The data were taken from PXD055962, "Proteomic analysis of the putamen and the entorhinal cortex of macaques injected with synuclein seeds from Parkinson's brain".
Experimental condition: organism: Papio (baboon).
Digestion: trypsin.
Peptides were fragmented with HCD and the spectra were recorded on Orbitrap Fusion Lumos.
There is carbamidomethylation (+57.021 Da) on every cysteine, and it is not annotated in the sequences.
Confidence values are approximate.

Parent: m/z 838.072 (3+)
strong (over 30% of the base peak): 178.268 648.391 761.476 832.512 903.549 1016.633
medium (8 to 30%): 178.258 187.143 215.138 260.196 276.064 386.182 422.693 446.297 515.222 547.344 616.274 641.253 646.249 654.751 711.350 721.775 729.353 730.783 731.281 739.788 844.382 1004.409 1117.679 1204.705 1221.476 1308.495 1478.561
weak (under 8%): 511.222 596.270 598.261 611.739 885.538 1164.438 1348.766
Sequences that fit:
1) TFHETLDCCGSSTLAALTTSVLK | 99%
Chemical formula: C106H174N28O38S2; Monoisotopic mass: 2511.1985 Da; Intensity explained: 79%; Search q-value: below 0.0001; Protein: CD81 antigen (CD81, A0A8I5NPW7); Position in protein: 187-209; Neutral mass: 2511.194 Da; Residues whose order the peaks leave open: T1-H3, G10-S11, S20-V21, L22-K23
Peaks accounted for: y2 (260.196) | y4 (446.297) | y5 (547.344) | y6 (648.391) | y7 (761.476) | y8 (832.512) | y9 (903.549) | y10 (1016.633) | y11 (1117.679) | y12 (1204.705) | y14 (1348.766) | b3 (386.182) | b4 (515.222) | b5 (616.274) | b6 (729.353) | b7 (844.382) | b7²⁺ (422.693) | b8 (1004.409) | b9 (1164.438) | b11 (1308.495) | b11²⁺ (654.751) | y4-NH3²⁺ (215.138) | y9-H2O (885.538) | b5-H2O (598.261) | b6-H2O (711.350) | b13-H2O (1478.561) | b13-H2O²⁺ (739.788) | int(DC) (276.064)